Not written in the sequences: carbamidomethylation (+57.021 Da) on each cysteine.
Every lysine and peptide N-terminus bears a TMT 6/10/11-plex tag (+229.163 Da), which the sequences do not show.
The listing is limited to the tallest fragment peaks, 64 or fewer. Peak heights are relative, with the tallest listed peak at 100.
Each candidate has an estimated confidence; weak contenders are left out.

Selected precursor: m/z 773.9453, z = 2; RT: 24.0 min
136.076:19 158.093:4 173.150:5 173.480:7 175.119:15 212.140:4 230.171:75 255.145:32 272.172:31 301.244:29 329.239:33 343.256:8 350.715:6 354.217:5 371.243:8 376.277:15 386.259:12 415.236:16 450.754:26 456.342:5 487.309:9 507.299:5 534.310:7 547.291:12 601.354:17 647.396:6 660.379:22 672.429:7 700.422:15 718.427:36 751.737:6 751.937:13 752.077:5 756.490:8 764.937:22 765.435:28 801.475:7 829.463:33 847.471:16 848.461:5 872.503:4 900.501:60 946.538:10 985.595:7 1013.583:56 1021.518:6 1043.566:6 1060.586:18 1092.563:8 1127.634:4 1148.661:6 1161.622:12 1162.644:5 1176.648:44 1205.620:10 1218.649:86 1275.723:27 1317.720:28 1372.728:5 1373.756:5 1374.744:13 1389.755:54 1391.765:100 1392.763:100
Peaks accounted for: 1218.649 y11; 230.171 whole tag; 900.501 b7; 1013.583 b8; 1176.648 b9; 718.427 y6; 829.463 b6; 329.239 b1; 255.145 y2-NH3; 272.172 y2; 301.244 a1; 765.435 precursor-NH3++; 1275.723 b10; 764.937 precursor-H2O++; 136.076 imm Y; 1060.586 y9; 601.354 b4; 847.471 y7; 700.422 b5; 175.119 y1; 1161.622 y10; 386.259 b2; 946.538 y8; 487.309 b3; 371.243 y3; 672.429 a5; 985.595 a8; 534.310 y4; 801.475 a6; 647.396 y5; 1148.661 a9; 1043.566 y9-NH3; 354.217 y3-NH3; 872.503 a7; 158.093 y1-NH3
Call: VGTNVQ(deam)ALYVPR (99%)
Mods: deamidation on Q6
Precursor error: +2.8 ppm
Share of listed intensity explained: 61%
Cleavages seen: 11 of 11

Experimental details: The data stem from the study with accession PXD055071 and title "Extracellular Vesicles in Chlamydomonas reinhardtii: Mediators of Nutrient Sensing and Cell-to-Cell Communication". Derived from Chlamydomonas reinhardtii. Cells grown in TAP or nitrogen-free TAP under continuous light at 25 °C; extracellular vesicles isolated from culture medium and proteins analysed by LC-MS/MS on an Orbitrap Fusion. Digestion: trypsin. Acquired on Orbitrap Fusion with HCD.